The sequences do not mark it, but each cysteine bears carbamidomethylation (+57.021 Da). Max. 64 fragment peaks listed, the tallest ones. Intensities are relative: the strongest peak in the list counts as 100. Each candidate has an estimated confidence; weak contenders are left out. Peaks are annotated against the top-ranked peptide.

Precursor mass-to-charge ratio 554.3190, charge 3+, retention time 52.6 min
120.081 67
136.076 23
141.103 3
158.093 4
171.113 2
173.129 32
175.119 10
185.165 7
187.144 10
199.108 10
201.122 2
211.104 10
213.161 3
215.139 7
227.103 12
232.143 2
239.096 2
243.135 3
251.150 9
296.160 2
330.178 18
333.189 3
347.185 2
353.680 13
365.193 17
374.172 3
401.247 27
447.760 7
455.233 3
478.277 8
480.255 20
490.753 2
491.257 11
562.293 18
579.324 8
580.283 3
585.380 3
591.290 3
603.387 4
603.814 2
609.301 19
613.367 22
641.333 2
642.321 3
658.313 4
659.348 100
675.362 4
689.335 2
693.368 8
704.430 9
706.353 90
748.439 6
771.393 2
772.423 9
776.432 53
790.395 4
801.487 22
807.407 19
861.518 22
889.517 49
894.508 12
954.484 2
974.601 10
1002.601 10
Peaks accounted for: 136.076 imm Y | 158.093 y1-NH3 | 175.119 y1 | 330.178 y6++ | 491.257 y4 | 562.293 y5 | 613.367 b5 | 641.333 y6-H2O | 642.321 y6-NH3 | 659.348 y6 | 748.439 a6 | 776.432 b6 | 861.518 a7 | 889.517 b7 | 974.601 a8 | 1002.601 b8
Shortlist:
1) RLETLYLLPASQTR (confidence 99%)
Mods: none
Monoisotopic mass: 1659.9308 Da
Precursor error: +2.6 ppm
Protein: Septum site-determining protein MinD (minD, Q577D4)
Position in protein: 79-92
Protein's organism: Brucella abortus
Observed mass: 1659.935 Da
Order not shown by the fragments: R1-L5, S11-T13
Looks chimeric with: NLHLTNNFPEFTGR (3+), giving 232.143 y2 | 333.189 y3 | 365.193 b3 | 478.277 b4 | 480.255 y4 | 579.324 b5 | 609.301 y5 | 693.368 b6 | 706.353 y6 | 807.407 b7 | 954.484 b8

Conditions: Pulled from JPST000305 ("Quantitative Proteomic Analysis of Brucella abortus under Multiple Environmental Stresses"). Source species: Brucella abortus. Enzymatic digestion was performed using trypsin. Instrument for these spectra: Q Exactive.